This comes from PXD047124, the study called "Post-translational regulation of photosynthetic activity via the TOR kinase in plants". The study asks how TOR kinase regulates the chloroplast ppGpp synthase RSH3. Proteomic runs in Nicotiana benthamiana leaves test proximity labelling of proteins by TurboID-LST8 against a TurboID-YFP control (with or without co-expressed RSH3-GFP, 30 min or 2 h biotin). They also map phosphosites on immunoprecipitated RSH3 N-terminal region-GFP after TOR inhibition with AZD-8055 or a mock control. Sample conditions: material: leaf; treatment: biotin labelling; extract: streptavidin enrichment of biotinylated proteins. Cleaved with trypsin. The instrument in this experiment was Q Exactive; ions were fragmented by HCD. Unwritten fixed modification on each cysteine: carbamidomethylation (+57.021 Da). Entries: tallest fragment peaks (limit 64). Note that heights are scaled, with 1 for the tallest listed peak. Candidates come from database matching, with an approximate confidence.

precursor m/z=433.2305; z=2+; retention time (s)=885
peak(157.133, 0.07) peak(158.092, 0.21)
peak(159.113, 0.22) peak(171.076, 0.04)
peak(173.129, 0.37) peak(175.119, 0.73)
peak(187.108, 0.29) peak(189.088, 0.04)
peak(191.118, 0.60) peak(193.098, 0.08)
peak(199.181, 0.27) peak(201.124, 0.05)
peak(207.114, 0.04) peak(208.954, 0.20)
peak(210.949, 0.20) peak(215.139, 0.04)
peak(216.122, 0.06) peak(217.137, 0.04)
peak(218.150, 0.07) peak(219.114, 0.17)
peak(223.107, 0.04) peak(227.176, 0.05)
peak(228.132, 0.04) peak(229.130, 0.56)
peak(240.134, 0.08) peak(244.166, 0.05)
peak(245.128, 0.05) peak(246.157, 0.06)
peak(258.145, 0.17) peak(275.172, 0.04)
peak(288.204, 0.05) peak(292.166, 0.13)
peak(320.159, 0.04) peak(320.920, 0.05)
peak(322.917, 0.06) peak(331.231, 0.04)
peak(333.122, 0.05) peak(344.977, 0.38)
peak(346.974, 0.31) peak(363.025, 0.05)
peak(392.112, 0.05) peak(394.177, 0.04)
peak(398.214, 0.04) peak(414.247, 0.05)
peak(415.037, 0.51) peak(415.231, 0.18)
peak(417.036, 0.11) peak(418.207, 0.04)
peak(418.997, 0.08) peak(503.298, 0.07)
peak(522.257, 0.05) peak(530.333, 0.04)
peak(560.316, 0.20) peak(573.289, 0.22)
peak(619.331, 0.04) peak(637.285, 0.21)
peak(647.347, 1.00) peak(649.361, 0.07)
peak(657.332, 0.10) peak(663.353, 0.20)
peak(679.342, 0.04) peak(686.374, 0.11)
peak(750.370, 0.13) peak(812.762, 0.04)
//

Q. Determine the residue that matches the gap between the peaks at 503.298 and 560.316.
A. Spacing 57.018 -> glycine (G), residue mass 57.021.

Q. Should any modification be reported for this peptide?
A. No, nothing to report.

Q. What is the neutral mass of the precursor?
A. Subtract 1.00728 from the m/z and multiply the result by 2: 864.446 Da.

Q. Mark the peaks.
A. {"175.119": "y1 +R", "503.298": "y4 +LQS", "560.316": "y5 +G", "647.347": "y6 +S", "219.114": "b2 +AF", "158.092": "y1-NH3", "245.128": "y2-NH3", "191.118": "a2", "240.134": "SGL-H2O internal", "258.145": "SGL internal"}

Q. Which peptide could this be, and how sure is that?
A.
#1 AFSGLQSR (0.90)

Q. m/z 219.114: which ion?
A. m/z 219.114 is due to b2, that is, the first 2 residues (AF), charge 1+.